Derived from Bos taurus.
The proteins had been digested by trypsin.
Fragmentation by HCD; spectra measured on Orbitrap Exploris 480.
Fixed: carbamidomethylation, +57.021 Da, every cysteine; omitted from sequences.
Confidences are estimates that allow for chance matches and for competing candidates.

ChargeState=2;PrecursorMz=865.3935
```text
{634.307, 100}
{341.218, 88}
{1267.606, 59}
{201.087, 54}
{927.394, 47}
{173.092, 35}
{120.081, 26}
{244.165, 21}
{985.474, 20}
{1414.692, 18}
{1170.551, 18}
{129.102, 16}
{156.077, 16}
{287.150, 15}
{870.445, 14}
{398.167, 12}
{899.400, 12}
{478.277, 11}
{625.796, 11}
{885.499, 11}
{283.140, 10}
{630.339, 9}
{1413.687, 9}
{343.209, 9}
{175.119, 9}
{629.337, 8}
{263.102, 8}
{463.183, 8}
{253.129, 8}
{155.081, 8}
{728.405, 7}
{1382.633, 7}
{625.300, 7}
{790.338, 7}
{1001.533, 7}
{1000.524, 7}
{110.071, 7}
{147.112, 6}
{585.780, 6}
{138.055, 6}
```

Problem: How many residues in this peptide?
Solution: 15 residues.

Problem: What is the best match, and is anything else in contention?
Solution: AEFDPGQDTYQHPPK (99%)

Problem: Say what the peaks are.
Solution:
110.07,imm. H
120.08,imm. F
129.10,y1-H2O
147.11,y1
155.08,int PG
173.09,a2
201.09,b2
244.17,y2
263.10,int FD
283.14,int PGQ
341.22,y3
398.17,int DPGQ
463.18,b4
478.28,y4
585.78,y10^2+
625.30,y11-H2O^2+
625.80,y11-NH3^2+
634.31,y11^2+
870.45,y7
985.47,y8
1170.55,y10
1267.61,y11
1382.63,y12

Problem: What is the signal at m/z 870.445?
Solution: m/z 870.445 is labelled y7, which refers to the last 7 residues (TYQHPPK), charge 1+.

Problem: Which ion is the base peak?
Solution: mz=634.307; ion=y11^2+; description=the last 11 residues (PGQDTYQHPPK), charge 2+